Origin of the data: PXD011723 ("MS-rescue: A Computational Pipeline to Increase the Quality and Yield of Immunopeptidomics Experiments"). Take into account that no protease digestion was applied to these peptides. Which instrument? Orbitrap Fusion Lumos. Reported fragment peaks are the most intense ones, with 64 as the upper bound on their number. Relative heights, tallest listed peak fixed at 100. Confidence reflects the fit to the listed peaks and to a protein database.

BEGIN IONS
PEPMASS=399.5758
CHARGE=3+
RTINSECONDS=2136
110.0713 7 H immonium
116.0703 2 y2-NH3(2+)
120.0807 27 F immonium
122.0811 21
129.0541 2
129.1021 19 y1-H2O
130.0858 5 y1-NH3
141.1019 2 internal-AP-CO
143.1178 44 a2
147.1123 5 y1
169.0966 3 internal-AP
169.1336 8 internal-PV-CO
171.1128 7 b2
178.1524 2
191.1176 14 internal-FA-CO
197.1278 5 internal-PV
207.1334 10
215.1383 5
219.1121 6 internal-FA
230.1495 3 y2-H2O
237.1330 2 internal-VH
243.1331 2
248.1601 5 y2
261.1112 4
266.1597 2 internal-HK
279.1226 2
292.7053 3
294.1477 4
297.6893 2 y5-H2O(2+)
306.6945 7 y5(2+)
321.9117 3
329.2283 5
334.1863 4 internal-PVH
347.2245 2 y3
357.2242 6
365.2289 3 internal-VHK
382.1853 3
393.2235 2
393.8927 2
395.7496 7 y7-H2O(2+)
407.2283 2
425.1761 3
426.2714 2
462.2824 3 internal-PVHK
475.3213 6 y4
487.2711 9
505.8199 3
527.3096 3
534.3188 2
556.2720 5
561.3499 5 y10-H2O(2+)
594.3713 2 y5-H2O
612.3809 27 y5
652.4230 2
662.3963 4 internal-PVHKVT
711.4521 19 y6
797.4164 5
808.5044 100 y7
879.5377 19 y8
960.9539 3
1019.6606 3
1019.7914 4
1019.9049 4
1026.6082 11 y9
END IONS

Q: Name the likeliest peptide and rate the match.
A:
* GLFAPVHKVTK (prob. 0.99)

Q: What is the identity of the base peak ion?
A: The m/z 808.5044 peak is y7, meaning the last 7 residues (PVHKVTK), charge 1+.

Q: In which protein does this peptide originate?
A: CAP-Gly domain-containing linker protein 1 (CLIP1, P30622), residues 270 to 280.

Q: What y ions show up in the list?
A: y1, y2, y3, y4, y5, y6, y7, y8 and y9.